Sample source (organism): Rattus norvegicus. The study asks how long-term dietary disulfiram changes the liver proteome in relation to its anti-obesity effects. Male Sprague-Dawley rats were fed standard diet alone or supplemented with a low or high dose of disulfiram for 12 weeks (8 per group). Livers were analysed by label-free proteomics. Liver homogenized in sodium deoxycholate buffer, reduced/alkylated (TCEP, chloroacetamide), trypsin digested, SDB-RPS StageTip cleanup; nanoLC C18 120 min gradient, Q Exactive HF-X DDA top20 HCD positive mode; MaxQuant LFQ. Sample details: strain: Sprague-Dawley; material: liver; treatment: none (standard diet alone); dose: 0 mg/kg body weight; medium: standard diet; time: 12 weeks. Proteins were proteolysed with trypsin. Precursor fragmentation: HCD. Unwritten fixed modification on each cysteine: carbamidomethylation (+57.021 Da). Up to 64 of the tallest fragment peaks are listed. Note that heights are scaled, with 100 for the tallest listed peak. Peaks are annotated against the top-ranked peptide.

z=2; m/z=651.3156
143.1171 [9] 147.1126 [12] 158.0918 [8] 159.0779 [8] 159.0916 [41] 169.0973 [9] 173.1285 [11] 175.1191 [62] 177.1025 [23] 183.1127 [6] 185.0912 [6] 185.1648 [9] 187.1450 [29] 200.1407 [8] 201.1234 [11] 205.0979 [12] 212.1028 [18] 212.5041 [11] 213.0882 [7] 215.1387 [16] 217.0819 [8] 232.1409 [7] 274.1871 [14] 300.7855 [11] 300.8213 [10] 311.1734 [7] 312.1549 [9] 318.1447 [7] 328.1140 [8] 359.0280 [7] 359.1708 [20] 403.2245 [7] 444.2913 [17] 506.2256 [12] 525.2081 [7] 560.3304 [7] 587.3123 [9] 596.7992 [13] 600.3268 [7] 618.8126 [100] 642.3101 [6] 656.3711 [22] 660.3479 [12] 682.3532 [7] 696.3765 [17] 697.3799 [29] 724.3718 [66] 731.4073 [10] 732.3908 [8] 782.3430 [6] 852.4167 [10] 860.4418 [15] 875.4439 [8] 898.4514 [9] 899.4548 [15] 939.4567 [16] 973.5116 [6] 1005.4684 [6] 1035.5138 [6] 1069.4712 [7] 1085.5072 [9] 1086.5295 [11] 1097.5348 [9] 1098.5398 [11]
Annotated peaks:
175.1191 → y1
274.1871 → y2
403.2245 → y3
724.3718 → y6
852.4167 → y7
939.4567 → y8
1097.5348 → y10
205.0979 → b2
158.0918 → y1-NH3
177.1025 → a2
642.3101 → p-H2O²⁺
1098.5398 → y10+i
Putative IDs: {"GFGTSQPSHEVR": "firm, 99%"}
Chemical formula: C55H84N18O19 | Theoretical neutral mass: 1300.6160 Da | Share of listed intensity explained: 27% | Backbone bonds with an ion: 7 of 11 | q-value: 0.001 | Observed mass: 1300.617 Da | Order not fixed by the main ion series: G1-F2, G3-T4, P7-H9